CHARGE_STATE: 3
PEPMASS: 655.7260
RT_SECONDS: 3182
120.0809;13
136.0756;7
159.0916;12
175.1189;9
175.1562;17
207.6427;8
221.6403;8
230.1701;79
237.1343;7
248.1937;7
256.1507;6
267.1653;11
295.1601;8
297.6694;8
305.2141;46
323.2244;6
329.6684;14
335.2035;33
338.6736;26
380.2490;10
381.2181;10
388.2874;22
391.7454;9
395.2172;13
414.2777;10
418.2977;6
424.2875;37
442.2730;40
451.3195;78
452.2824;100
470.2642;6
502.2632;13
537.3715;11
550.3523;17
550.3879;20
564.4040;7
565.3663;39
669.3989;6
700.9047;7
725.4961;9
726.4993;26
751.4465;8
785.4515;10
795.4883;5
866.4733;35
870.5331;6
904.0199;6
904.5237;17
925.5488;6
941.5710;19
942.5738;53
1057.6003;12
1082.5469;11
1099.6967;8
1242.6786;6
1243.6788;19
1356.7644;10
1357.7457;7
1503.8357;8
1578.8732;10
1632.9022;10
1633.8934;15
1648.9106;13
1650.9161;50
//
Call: (tmtpro)-IWFDSEK(tmtpro)K(tmtpro), probability 65%; alternatively (tmtpro)-IFWDSEK(tmtpro)K(tmtpro), probability 30%
These differ by one swap of neighbours.
Measured neutral mass: 1964.156 Da
Annotated peaks (top candidate):
451.3195 → y1 +K(tmtpro)
1099.6967 → y4 +SEK(tmtpro)
550.3523 → y4^2
418.2977 → b1 +(tmtpro)-I
751.4465 → b3 +WF
866.4733 → b4 +D
1082.5469 → b6 +SE
120.0809 → immonium F
159.0916 → immonium W
305.2141 → tag ion

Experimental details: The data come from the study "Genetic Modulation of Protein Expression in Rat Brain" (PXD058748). In terms of species, the sample is from Rattus norvegicus. Conditions of this sample: material: whole brain. The protein sample was treated with trypsin for digestion. Acquisition details: instrument Orbitrap Fusion, fragmentation HCD.